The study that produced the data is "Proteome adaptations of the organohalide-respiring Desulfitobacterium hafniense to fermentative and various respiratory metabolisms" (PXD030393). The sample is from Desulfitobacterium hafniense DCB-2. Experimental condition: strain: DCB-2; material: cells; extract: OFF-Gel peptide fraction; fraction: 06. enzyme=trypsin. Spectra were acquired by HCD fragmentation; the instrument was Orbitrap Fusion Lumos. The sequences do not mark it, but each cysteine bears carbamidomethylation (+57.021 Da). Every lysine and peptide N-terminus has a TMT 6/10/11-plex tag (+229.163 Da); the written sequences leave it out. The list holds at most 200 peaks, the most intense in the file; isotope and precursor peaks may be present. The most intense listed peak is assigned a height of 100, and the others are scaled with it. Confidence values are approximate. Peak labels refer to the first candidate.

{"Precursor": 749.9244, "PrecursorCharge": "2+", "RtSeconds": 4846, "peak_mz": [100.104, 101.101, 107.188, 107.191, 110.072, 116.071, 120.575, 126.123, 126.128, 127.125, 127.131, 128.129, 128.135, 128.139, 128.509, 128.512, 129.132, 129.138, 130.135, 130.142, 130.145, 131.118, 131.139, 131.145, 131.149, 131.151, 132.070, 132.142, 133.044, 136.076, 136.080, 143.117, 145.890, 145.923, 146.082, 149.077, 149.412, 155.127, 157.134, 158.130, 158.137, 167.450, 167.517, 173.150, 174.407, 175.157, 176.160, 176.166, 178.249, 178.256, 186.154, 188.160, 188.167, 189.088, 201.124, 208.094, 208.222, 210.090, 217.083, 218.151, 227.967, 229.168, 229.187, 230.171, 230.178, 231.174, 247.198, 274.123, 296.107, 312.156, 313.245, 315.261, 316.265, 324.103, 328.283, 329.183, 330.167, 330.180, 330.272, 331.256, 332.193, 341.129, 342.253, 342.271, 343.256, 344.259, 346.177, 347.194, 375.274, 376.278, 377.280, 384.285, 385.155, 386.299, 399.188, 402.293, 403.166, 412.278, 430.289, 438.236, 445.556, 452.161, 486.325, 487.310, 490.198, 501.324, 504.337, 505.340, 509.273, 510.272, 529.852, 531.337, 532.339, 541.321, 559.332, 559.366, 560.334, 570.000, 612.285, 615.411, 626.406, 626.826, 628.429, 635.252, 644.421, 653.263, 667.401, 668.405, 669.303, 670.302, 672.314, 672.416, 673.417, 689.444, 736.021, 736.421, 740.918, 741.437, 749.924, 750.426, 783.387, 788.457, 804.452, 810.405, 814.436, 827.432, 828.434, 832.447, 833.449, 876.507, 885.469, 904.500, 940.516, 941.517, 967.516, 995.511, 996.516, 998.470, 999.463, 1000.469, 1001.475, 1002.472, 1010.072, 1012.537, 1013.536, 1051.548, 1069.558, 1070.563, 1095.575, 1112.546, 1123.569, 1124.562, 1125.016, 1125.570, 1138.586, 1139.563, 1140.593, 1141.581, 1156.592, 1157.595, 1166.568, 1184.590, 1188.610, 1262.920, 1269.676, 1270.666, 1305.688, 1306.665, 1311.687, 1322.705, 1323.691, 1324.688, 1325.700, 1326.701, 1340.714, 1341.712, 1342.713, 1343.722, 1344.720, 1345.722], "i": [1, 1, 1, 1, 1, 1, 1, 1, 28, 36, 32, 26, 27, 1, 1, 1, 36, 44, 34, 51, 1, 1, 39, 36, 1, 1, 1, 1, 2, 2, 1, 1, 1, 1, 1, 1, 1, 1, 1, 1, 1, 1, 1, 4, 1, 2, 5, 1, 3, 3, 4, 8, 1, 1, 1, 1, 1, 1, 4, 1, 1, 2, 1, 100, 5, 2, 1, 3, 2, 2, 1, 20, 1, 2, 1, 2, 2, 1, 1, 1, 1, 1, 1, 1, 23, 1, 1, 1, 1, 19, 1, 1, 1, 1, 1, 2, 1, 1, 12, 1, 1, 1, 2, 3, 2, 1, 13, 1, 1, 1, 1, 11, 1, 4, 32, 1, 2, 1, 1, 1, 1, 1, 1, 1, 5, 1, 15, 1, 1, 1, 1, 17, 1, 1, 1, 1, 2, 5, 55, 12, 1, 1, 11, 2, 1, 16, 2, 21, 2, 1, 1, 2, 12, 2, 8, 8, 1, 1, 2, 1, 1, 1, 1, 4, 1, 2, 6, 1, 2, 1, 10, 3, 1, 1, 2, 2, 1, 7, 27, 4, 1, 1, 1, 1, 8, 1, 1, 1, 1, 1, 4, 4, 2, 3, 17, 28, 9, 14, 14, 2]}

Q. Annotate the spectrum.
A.
  376.278 y1+
  504.337 y2+
  667.401 y3+
  827.432 y4+
  940.516 y5+
  1069.558 y6+
  1156.592 y7+
  343.256 b1+
  430.289 b2+
  559.332 b3+
  672.416 b4+
  832.447 b5+
  995.511 b6+
  1123.569 b7+
  486.325 y2-H2O+
  487.310 y2-NH3+
  810.405 y4-NH3+
  1051.548 y6-H2O+
  1138.586 y7-H2O+
  1139.563 y7-NH3+
  412.278 b2-H2O+
  541.321 b3-H2O+
  814.436 b5-H2O+
  315.261 a1+
  402.293 a2+
  531.337 a3+
  644.421 a4+
  804.452 a5+
  967.516 a6+
  1095.575 a7+
  740.918 parent-H2O++
  749.924 parent++
  189.088 internal SE-CO
  217.083 internal SE
  274.123 internal LC
  296.107 internal CY-CO
  312.156 internal SEL-H2O
  324.103 internal CY
  330.167 internal SEL
  385.155 internal ELC-H2O
  403.166 internal ELC
  452.161 internal CYQ
  490.198 internal SELC
  133.044 imm C(cam)
  136.076 imm Y
  230.171 whole tag
  126.123 reporter
  126.128 reporter
  127.125 reporter
  127.131 reporter
  128.129 reporter
  128.135 reporter
  128.139 reporter
  129.132 reporter
  129.138 reporter
  130.135 reporter
  130.142 reporter
  130.145 reporter
  131.139 reporter
  131.145 reporter
  131.149 reporter
  131.151 reporter
  231.174 whole tag isotope
  316.265 a1+ isotope
  344.259 b1+ isotope
  377.280 y1+ isotope
  505.340 y2+ isotope
  532.339 a3+ isotope
  560.334 b3+ isotope
  668.405 y3+ isotope
  673.417 b4+ isotope
  750.426 parent++ isotope
  828.434 y4+ isotope
  833.449 b5+ isotope
  941.517 y5+ isotope
  996.516 b6+ isotope
  1070.563 y6+ isotope
  1157.595 y7+ isotope

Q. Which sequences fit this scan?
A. ISELCYQK, 0.99

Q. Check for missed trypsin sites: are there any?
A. No.

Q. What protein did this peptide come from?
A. Prevent-host-death family protein (Dhaf_4491, B8FWJ4), residues 16 to 23.

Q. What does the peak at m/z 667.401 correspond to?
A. m/z 667.401 is y3+: the last 3 residues (YQK), charge 1+.